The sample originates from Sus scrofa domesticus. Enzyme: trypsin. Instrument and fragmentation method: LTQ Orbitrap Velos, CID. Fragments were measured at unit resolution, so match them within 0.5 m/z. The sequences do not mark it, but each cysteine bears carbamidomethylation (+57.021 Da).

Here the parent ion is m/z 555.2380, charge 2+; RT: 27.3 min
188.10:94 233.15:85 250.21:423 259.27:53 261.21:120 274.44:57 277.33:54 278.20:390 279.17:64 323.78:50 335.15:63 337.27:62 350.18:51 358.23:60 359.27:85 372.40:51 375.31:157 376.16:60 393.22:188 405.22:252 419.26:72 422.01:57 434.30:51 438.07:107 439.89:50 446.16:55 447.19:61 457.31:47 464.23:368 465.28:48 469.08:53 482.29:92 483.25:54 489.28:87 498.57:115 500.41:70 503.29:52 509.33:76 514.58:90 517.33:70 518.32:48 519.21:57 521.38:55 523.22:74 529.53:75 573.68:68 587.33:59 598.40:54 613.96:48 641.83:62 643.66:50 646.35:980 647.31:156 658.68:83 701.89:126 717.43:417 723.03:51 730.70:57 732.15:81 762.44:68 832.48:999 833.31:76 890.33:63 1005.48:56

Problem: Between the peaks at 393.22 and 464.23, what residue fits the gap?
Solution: That is a gap of 71.01, so it matches alanine (A) (residue mass 71.04).

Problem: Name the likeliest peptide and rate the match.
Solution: NYDAPDCVR
Estimated probability: 0.99

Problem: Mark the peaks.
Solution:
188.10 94 none
233.15 85 none
250.21 423 a2
259.27 53 none
261.21 120 b2-NH3
274.44 57 none
277.33 54 none
278.20 390 b2
279.17 64 none
323.78 50 y5(2+)
335.15 63 none
337.27 62 none
350.18 51 none
358.23 60 none
359.27 85 y6(2+)
372.40 51 none
375.31 157 b3-H2O
376.16 60 none
393.22 188 b3
405.22 252 none
419.26 72 none
422.01 57 none
434.30 51 y3
438.07 107 none
439.89 50 none
446.16 55 b4-H2O
447.19 61 b4-NH3
457.31 47 none
464.23 368 b4
465.28 48 b4 13C
469.08 53 none
482.29 92 none
483.25 54 none
489.28 87 y8-H2O(2+)
498.57 115 y8(2+)
500.41 70 none
503.29 52 none
509.33 76 none
514.58 90 none
517.33 70 none
518.32 48 none
519.21 57 none
521.38 55 none
523.22 74 none
529.53 75 none
573.68 68 none
587.33 59 none
598.40 54 none
613.96 48 none
641.83 62 none
643.66 50 none
646.35 980 y5
647.31 156 y5 13C
658.68 83 none
701.89 126 none
717.43 417 y6
723.03 51 none
730.70 57 none
732.15 81 none
762.44 68 none
832.48 999 y7
833.31 76 y7 13C
890.33 63 none
1005.48 56 none

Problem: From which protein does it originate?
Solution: 85/88 kDa calcium-independent phospholipase A2 (PLA2G6, A0A8D0SZ31), residues 754 to 762 (shared; other genes: 3).

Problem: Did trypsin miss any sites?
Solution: Missed cleavages: none.

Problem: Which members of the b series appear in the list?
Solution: b2, b3 and b4.

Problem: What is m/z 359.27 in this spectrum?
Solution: The ion y6(2+) accounts for m/z 359.27: the last 6 residues (APDCVR), charge 2+.